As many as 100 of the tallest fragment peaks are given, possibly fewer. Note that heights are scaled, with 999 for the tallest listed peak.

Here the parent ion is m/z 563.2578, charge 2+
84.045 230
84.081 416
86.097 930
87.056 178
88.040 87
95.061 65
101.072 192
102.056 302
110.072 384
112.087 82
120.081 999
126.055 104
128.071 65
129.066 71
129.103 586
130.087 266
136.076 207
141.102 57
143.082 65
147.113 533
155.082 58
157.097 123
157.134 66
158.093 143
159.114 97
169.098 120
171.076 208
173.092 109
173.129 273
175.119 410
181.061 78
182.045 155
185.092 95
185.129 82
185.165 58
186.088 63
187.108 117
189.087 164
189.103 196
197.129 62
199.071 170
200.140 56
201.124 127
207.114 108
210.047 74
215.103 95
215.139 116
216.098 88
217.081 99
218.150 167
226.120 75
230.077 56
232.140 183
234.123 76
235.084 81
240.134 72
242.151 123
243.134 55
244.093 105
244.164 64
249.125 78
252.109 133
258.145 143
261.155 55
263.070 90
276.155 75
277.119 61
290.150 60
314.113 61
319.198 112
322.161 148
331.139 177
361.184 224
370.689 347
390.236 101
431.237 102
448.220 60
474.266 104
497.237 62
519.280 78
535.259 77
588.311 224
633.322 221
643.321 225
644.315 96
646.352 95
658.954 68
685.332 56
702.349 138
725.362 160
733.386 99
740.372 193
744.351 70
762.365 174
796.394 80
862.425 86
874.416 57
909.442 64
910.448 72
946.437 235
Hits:
- ESFENEATAK | 99%
Elemental formula: C47H72N12O20
Cleavages seen: 8 of 9
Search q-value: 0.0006
Protein: Uncharacterized protein B0495.5 (B0495.5, Q09214)
Residues: 75-84
Organism: Caenorhabditis elegans
Precursor neutral mass: 1124.501 Da
Residues the ladder does not order: E1-S2
Explained peaks:
immonium E-18	84.045
immonium K-17	84.081
immonium N	87.056
a1	102.056
immonium F	120.081
y1-18	129.103
y1-17	130.087
y1	147.113
a2	189.087
b2-18	199.071
y2-18	200.140
y2-17	201.124
b2	217.081
y2	218.150
y3	319.198
y4	390.236
y5	519.280
y6	633.322
y7-18	744.351
y7	762.365
y8	909.442
y8 iso1	910.448

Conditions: Organisms in this study: Caenorhabditis elegans and Homo sapiens. Peptides were produced with trypsin as the protease. Fragmentation by HCD; spectra measured on Q Exactive HF.